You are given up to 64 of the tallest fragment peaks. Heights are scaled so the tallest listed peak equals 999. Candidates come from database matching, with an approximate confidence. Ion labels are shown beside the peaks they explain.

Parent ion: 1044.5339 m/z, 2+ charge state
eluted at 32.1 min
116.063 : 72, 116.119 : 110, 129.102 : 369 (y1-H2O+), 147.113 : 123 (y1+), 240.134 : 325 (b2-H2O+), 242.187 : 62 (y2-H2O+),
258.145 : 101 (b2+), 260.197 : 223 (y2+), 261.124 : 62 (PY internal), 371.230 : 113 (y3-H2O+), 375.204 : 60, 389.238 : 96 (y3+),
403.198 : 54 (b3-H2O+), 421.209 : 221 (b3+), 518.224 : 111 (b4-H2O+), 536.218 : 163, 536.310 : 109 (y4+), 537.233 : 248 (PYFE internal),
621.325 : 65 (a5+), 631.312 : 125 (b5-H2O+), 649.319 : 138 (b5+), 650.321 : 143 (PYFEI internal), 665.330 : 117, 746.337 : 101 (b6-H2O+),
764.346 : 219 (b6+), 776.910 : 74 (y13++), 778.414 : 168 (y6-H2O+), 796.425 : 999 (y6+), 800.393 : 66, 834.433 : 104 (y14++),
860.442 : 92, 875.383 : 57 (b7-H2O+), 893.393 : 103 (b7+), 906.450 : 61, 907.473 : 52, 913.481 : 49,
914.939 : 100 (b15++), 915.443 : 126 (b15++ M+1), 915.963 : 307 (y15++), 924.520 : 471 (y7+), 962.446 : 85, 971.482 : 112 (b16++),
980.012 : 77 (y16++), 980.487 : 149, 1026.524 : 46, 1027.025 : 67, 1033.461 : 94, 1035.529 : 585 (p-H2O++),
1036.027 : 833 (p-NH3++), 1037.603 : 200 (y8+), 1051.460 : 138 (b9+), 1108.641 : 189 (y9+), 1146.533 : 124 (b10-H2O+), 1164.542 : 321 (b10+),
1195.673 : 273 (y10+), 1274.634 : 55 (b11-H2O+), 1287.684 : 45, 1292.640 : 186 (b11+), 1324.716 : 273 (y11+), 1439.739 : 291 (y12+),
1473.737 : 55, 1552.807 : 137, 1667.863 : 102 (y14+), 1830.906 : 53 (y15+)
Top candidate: EKYDLDESAIKPYFEIK (0.99)
PTMs: none | Chemical formula: C97H146N20O31 | Calculated mass: 2087.0463 Da | Precursor mass error: +3.3 ppm | From protein: Dipeptidyl carboxypeptidase (Celly_2846, F0RBL3) | Protein positions: 373-389 | Observed mass: 2087.053 Da | Stretches of unproven order: P12-Y13
Likely also present: NFLKIDAGGSILPASEETVK [z=2] - b3+ 375.204, y8+ 860.442, y13+ 1287.684, y15+ 1473.737

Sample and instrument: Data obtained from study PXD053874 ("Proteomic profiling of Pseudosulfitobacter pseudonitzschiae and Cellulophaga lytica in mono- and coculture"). Species listed for the study: Cellulophaga lytica and Pseudosulfitobacter pseudonitzschiae. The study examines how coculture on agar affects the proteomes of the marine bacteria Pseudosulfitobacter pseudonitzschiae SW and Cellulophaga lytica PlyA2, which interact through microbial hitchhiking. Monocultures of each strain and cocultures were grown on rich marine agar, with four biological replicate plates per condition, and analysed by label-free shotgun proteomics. Experimental condition: material: cells from agar colonies; medium: RMAR agar (1.2% agar). Cleaved with trypsin. Peptides were fragmented with HCD and the spectra were recorded on Orbitrap Exploris 480.